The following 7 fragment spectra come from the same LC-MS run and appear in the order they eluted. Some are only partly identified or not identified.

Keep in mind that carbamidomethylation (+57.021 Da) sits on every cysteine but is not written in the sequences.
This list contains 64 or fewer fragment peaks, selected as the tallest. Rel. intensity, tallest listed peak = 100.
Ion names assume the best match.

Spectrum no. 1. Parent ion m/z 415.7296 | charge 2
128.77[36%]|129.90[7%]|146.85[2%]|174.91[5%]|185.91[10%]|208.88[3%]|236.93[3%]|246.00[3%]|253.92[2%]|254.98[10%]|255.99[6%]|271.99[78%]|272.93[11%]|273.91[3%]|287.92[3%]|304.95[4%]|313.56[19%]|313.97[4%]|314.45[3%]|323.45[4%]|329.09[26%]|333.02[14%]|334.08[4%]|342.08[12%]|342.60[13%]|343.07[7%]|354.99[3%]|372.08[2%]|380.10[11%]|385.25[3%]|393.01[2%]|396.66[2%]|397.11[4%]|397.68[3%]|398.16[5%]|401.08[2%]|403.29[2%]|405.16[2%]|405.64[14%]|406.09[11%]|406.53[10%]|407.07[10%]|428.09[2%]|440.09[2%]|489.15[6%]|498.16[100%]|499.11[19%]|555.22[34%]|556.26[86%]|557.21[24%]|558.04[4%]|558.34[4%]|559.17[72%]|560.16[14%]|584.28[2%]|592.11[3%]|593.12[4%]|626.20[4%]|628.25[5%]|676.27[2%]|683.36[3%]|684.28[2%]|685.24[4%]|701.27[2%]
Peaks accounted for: no ion series assigned
Ranking: unassigned
Observed mass: 829.445 Da

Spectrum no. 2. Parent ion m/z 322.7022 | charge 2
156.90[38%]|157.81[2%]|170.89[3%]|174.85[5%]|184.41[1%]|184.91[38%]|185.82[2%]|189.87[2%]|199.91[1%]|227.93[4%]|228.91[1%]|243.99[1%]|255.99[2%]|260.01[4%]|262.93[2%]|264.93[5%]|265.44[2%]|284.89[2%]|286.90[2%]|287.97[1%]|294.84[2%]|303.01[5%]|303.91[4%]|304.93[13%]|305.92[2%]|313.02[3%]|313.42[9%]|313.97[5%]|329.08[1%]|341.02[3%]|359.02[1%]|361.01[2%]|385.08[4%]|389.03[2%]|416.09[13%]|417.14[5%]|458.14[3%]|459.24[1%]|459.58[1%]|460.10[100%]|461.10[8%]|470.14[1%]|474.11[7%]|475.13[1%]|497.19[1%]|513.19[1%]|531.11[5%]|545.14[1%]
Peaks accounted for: no ion series assigned
Ranking: no confident match
Observed mass: 643.390 Da

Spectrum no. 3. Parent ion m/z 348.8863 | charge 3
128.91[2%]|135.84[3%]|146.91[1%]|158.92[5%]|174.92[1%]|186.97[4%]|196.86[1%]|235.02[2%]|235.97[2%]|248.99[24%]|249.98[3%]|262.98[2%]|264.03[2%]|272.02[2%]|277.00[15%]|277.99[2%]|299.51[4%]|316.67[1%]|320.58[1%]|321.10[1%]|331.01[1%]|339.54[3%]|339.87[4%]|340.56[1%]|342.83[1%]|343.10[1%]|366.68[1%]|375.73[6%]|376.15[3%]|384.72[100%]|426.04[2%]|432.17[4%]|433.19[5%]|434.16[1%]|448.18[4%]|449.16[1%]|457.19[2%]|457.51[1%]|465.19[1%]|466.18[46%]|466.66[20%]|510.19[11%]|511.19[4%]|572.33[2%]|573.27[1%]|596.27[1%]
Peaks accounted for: y5 572.33 | y7²⁺ 384.72 | y8²⁺ 466.18 | b2 277.00 | a2 248.99
Ranking:
#1 IYPVTKPVK [85%]
#2 something unlisted [15%]
Matched intensity: 61%; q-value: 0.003; Observed mass: 1043.637 Da

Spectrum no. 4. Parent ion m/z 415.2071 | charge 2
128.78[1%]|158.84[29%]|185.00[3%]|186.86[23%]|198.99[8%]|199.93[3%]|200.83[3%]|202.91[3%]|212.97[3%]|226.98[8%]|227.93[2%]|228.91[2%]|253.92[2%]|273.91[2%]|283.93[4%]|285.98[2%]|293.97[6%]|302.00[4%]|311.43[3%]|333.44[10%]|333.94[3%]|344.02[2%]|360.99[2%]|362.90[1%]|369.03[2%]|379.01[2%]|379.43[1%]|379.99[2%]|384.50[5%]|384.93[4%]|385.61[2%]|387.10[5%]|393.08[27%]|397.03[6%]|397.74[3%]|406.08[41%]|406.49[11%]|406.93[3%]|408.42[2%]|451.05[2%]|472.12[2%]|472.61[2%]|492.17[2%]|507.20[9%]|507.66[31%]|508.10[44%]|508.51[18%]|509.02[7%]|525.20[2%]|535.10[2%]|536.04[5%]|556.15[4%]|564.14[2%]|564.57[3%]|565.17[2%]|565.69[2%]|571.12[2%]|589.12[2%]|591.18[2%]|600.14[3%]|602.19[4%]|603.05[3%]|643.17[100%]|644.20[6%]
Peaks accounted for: no ion series assigned
Ranking: no confident match
Observed mass: 828.400 Da

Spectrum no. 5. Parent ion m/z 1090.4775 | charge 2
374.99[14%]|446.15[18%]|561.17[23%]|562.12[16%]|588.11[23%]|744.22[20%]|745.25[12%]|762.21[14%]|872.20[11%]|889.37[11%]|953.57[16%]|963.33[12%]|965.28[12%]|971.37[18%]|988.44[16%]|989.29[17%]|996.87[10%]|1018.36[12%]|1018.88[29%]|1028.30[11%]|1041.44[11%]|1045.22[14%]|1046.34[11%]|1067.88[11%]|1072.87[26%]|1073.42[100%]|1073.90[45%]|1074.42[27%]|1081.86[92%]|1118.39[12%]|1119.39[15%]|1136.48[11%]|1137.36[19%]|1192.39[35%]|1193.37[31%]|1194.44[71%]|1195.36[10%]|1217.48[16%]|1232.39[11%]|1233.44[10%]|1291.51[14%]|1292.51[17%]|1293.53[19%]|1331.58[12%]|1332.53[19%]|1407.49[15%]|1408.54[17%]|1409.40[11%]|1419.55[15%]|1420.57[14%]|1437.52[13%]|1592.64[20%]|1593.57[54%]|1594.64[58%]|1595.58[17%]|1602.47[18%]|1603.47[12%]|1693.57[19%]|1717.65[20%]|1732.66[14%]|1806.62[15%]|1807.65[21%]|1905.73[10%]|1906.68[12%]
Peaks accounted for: no ion series assigned
Ranking: unknown
Observed mass: 2178.940 Da

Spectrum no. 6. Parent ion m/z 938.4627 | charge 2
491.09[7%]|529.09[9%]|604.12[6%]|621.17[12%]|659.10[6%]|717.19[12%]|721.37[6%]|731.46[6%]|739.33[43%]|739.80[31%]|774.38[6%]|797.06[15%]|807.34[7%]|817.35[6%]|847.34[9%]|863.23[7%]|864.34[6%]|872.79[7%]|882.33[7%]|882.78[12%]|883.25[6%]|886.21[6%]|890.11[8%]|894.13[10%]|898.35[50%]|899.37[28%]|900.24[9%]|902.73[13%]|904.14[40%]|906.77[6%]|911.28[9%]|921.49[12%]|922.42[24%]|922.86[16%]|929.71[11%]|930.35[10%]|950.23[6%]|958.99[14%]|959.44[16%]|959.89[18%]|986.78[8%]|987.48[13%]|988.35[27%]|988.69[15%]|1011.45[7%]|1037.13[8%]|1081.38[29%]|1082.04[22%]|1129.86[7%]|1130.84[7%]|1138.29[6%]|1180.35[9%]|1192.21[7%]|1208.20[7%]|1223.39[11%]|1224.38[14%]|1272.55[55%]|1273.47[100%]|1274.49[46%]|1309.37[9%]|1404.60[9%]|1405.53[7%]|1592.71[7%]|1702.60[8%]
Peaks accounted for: y9 987.48 | y12 1272.55 | b5 604.12 | a7 774.38 | precursor-H2O²⁺ 929.71
Ranking:
#1 MIDLMPTSEEEAAAIVR [30%]
#2 something unlisted [70%]
Observed mass: 1874.911 Da

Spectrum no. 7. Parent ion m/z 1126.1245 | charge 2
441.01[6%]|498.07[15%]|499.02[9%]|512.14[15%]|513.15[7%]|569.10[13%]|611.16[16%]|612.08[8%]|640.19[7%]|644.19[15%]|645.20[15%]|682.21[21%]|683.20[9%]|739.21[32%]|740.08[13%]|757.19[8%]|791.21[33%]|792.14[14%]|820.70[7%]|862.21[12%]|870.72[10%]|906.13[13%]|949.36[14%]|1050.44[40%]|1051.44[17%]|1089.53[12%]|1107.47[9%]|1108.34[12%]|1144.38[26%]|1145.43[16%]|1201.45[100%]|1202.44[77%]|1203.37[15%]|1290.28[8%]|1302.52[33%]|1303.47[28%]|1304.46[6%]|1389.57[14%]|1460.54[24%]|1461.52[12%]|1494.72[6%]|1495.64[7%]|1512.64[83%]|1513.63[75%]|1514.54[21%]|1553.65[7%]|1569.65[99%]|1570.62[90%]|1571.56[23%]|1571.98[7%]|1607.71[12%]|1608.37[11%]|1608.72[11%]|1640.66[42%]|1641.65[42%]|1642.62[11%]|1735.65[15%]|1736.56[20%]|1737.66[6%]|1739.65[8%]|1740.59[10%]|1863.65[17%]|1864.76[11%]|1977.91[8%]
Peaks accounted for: no ion series assigned
Ranking: unknown
Observed mass: 2250.234 Da

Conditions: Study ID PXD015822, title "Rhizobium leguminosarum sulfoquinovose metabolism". Derived from Rhizobium cf. leguminosarum. Digest: trypsin. Instrument and fragmentation method: LTQ Orbitrap Elite, CID. Fragments were measured at unit resolution, so match them within 0.5 m/z.